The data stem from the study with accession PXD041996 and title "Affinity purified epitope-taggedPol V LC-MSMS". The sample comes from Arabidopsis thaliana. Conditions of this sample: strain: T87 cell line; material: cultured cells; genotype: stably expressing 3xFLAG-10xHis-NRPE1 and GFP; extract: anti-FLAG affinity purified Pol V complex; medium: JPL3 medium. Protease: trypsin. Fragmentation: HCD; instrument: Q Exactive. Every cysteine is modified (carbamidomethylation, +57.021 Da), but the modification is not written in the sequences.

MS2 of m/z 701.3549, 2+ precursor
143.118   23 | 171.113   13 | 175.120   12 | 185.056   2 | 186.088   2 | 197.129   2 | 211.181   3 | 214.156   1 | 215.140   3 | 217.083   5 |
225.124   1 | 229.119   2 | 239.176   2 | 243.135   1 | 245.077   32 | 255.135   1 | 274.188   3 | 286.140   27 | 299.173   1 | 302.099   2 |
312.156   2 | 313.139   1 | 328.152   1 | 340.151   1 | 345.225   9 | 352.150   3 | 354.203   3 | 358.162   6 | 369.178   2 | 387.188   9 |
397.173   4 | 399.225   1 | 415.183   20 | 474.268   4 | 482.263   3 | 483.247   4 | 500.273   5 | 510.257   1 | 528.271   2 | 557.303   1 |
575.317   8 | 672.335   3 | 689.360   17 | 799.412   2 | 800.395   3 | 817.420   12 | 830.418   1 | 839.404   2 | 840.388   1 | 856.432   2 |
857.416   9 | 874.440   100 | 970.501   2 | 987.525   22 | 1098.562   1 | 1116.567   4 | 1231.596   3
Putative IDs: {"GLDEIGQNTEAVR": "high, 99%"}
Precursor error: +4.0 ppm
Cleavages seen: 11 of 12
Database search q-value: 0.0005
Peptide ends: one end was not made by the enzyme
Order not fixed by the main ion series: G1-L2
Peak annotations:
y1 175.12
y2 274.19
y3 345.23
y4 474.27
y5 575.32
y6 689.36
y7 817.42
y8 874.44
y9 987.53
y10 1116.57
y11 1231.60
b2 171.11
b3 286.14
b4 415.18
b5 528.27
y5-18 557.30
y6-17 672.34
y7-18 799.41
y7-17 800.40
y8-18 856.43
y8-17 857.42
y9-17 970.50
y10-18 1098.56
b4-18 397.17
b5-18 510.26
a2 143.12
a4 387.19
a5 500.27
int GQ 186.09
int EI-28 215.14
int DE-28 217.08
int EI-18 225.12
int LD 229.12
int EI 243.14
int DE 245.08
int IGQ 299.17
int LDE-18 340.15
int LDE 358.16